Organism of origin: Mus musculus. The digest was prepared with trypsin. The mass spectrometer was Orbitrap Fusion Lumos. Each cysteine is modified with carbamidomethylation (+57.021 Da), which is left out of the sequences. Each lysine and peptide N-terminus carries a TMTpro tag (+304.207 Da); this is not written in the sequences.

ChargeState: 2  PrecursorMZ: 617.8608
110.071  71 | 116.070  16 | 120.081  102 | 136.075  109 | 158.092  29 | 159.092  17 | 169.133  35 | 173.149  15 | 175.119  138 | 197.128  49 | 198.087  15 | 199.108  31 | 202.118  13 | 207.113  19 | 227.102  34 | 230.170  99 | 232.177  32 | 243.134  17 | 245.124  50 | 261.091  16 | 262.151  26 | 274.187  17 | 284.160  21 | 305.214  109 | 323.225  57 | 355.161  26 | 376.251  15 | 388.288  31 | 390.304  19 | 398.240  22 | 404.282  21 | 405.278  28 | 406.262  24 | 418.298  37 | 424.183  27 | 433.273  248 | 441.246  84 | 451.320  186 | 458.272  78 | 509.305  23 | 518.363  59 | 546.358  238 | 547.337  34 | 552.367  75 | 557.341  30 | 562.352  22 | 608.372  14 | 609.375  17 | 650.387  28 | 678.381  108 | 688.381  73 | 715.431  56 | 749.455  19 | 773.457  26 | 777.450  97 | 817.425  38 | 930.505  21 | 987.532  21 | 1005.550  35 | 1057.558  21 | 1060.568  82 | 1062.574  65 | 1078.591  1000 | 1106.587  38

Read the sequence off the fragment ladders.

The neutral mass of the precursor (m/z 617.8608, 2+) is 1233.707 Da.

y fragments, read from the C-terminus, starting with one water and one proton (19.018):
y1 175.119: +156.101 = R
y2 262.151: +87.032 = S
y4 458.272: +196.121 = possibly P + V
y5 557.341: +99.069 = V
y6 688.381: +131.040 = M
y7 817.425: +129.044 = E
From the last y ion to the whole peptide (MH+): 417.29 = L/I with the terminal +304.21

Series: b; read from: N-terminus; start: a proton (1.007):
b1 418.298: +417.291 = L/I with the terminal +304.21
b2 547.337: +129.039 = E
b3 678.381: +131.044 = M
b4 777.450: +99.069 = V

So far the sequence reads LEMV[196.121]SR, with masses in place of the unread parts. Mass does not tell L from I, so L stands for either.

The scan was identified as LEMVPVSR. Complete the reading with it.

The gap of 196.121 is PV, calculated 196.121.
The whole peptide comes to 1233.708 Da, against 1233.707 measured.

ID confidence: 99%
Fragment annotation: 175.119 = y1, 305.214 = tag ion, 678.381 = b3, 777.450 = b4, 441.246 = y4-NH3, 458.272 = y4, 688.381 = y6, 245.124 = y2-NH3, 817.425 = y7, 418.298 = b1, 547.337 = b2, 557.341 = y5, 158.092 = y1-NH3, 650.387 = a3, 262.151 = y2, 284.160 = int. PVS, 749.455 = a4, 390.304 = a1